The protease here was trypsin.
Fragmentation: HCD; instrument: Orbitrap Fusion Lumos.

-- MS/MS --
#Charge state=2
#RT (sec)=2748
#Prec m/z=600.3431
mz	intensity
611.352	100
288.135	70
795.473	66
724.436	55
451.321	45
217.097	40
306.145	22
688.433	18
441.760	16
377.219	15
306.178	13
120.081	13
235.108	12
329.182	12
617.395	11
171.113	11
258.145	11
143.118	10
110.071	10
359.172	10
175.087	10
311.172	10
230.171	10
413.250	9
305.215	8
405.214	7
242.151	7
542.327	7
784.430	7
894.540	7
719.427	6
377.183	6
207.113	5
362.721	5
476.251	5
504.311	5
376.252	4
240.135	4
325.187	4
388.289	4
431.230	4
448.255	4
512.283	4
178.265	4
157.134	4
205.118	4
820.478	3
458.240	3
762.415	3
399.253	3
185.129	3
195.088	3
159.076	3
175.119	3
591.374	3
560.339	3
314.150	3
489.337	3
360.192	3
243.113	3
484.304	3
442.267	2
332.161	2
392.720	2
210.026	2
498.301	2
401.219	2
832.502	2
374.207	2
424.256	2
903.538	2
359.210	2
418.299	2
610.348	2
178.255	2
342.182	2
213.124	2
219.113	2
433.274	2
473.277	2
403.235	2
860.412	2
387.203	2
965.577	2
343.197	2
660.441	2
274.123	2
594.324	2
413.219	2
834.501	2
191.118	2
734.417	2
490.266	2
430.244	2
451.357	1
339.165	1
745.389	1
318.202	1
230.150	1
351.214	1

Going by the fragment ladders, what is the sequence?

A neutral mass of 1198.672 Da follows from the precursor at m/z 600.3431 with charge 2+.

In the y series, reading runs from the C-terminus and begins at water plus a proton (19.018):
y1 451.321: +432.303 = K(+304.21)
y2 611.352: +160.031 = C(+57.02)
y3 724.436: +113.084 = L/I
y4 795.473: +71.037 = A
y5 894.540: +99.067 = V
y6 965.577: +71.037 = A
Beyond the last y ion, up to the whole peptide (MH+): 234.10 = a gap (could be A + Y, or F + S, or H + P, in either order)

From a start of one proton (1.007), the b ions read from the N-terminal end:
b2 235.108: +234.101 = a gap (could be A + Y, or F + S, or H + P, in either order)
b3 306.145: +71.037 = A
b4 405.214: +99.069 = V
b5 476.251: +71.037 = A
Remainder from the last b ion to MH+ minus water: 705.42 = residues not identified by this step

These singly charged ions give only part of the sequence: {234.101}AVALC(cam)K(tmtpro). I and L are not distinguished.

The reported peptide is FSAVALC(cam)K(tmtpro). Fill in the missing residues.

- FS: calculated 234.100, observed 234.101
The peptide's calculated mass is 1198.670 Da.

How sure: firm, 99%
What each peak is: 611.352 [y2], 288.135 [b3-H2O], 795.473 [y4], 724.436 [y3], 451.321 [y1], 217.097 [b2-H2O], 306.145 [b3], 377.219 [a4], 120.081 [imm. F], 235.108 [b2], 329.182 [internal SAVA], 171.113 [internal AV], 258.145 [internal SAV], 143.118 [internal AV-CO], 305.215 [cleaved tag], 405.214 [b4], 242.151 [internal AVA], 894.540 [y5], 207.113 [a2], 476.251 [b5], 240.135 [internal SAV-H2O], 448.255 [a5], 157.134 [internal AL-CO], 458.240 [b5-H2O], 185.129 [internal AL], 159.076 [internal SA], 387.203 [b4-H2O], 965.577 [y6], 274.123 [internal LC(cam)], 594.324 [y2-NH3]